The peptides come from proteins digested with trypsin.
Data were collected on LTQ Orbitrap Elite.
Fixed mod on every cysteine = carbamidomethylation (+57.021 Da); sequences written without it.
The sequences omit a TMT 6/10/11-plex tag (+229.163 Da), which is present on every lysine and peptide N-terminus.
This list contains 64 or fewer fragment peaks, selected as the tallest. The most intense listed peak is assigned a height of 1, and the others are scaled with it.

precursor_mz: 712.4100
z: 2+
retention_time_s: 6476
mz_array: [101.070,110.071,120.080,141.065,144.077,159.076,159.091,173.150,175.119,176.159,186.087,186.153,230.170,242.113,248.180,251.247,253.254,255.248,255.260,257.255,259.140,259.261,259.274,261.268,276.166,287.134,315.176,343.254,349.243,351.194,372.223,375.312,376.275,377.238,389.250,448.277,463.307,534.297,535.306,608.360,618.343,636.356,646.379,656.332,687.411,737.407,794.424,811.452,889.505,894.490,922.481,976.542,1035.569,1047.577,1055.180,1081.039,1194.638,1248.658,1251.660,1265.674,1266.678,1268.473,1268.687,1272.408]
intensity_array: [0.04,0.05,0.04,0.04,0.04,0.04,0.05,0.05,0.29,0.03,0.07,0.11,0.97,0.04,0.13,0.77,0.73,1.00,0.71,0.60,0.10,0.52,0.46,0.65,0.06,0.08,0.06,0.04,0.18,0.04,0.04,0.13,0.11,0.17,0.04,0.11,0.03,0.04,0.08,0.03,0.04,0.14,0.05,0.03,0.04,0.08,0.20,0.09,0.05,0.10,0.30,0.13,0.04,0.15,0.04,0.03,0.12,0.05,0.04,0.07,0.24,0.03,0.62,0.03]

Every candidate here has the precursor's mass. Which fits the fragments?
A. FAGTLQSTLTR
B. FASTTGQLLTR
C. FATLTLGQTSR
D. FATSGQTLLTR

Best fit: B
Matched b and y ion counts: 8 for A, 15 for B, 5 for C and 10 for D.

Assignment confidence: 0.99
Peak annotations: y_1 175.119, y_2 276.166, y_3 389.250, y_6 687.411, y_8 889.505, y_9 976.542, y_10 1047.577, b_1 377.238, b_2 448.277, b_3 535.306, b_4 636.356, b_5 737.407, b_6 794.424, b_7 922.481, b_8 1035.569, y_2-NH3 259.140, y_3-NH3 372.223, b_4-H2O 618.343, a_1 349.243, a_4 608.360, a_7 894.490, Imm-Q 101.070, Imm-F 120.080, tag ion 230.170